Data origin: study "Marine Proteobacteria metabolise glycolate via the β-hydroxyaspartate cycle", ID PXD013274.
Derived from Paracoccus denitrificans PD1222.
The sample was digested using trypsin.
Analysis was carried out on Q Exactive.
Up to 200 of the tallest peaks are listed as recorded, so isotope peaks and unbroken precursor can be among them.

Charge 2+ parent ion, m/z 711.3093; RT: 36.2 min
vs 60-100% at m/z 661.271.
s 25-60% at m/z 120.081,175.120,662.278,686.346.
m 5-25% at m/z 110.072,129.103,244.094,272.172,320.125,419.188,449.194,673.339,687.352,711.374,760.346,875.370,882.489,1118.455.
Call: VGFDQDVPDNC(cam)R (very high, 99%)
Formula: C58H88N18O22S | Monoisotopic mass: 1420.6041 Da | Precursor mass error: -0.1 ppm | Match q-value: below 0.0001 | Protein match: Adenylyl/Guanylyl and SMODS C-terminal sensor domain-containing protein (Pden_0112, A1AY85) | Position in protein: 400-411 | Measured neutral mass: 1420.604 Da | Residues whose order the peaks leave open: V1-F3, D4-Q5, P8-D9, N10-C11
Peak identities: [(120.081, "immonium F"), (129.103, "a2"), (175.120, "y1"), (244.094, "int DQ"), (320.125, "int GFD"), (449.194, "y3"), (661.271, "y5"), (662.278, "y5 13C"), (760.346, "y6"), (875.370, "y7"), (1118.455, "y9")]